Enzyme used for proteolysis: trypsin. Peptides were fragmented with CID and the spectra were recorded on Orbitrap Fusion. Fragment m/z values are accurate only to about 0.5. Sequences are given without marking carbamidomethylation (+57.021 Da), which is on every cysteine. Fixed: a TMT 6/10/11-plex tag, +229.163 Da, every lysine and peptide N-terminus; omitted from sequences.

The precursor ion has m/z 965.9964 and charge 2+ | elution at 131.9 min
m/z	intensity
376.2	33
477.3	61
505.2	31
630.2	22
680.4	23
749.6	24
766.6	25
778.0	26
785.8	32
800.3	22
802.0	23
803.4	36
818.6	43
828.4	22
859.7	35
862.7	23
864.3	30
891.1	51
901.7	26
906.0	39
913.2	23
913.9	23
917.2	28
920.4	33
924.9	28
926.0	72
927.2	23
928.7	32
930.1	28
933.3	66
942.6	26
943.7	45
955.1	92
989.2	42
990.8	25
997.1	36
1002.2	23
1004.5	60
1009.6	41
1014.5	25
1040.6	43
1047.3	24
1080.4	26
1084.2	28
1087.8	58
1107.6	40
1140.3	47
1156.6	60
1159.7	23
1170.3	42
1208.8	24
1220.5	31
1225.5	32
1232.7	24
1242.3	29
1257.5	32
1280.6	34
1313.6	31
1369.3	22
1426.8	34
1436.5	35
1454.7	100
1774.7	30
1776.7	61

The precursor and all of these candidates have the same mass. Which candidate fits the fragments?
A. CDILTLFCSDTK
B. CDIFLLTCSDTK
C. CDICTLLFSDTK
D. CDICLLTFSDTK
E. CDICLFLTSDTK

The answer is D.

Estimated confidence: 0.90
Ion assignments: 1454.7 b10 | 477.3 y2 | 1004.5 b6 | 1040.6 y7 | 1426.8 y10 | 376.2 y1 | 505.2 b2 | 1313.6 y9